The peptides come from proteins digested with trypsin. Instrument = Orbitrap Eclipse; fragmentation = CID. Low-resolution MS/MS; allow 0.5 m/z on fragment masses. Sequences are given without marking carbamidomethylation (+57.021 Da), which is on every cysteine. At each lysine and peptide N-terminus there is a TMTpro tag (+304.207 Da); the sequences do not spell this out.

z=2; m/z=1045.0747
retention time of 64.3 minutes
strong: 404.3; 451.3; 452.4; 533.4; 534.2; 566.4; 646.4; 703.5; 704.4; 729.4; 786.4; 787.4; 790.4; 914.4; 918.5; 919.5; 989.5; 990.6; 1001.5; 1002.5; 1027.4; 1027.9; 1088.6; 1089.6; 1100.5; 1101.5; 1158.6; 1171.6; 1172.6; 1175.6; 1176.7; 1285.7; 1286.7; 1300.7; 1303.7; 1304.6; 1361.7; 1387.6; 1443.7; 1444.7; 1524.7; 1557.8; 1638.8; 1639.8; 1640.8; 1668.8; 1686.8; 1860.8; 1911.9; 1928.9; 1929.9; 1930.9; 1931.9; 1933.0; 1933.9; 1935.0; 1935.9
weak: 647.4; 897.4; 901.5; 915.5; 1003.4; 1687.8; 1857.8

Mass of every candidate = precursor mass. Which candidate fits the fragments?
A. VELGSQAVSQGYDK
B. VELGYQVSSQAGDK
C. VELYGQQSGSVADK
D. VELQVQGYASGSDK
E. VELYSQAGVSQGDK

A, i.e. VELGSQAVSQGYDK. Looking at matched b and y ions, we get 20 for A, 8 for B, 7 for C, 9 for D and 7 for E.

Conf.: secure
Peak identities:
404.3	b1
451.3	y1
452.4	y1 isotope
533.4	b2
534.2	b2 isotope
566.4	y2
646.4	b3
647.4	b3 isotope
703.5	b4
729.4	y3
786.4	y4
790.4	b5
897.4	y5-NH3
901.5	b6-NH3
914.4	y5
915.5	y5 isotope
918.5	b6
989.5	b7
1001.5	y6
1088.6	b8
1100.5	y7
1158.6	b9-NH3
1171.6	y8
1175.6	b9
1285.7	b10-H2O
1286.7	b10-NH3
1303.7	b10
1443.7	y11
1638.8	b13
1668.8	y13-NH3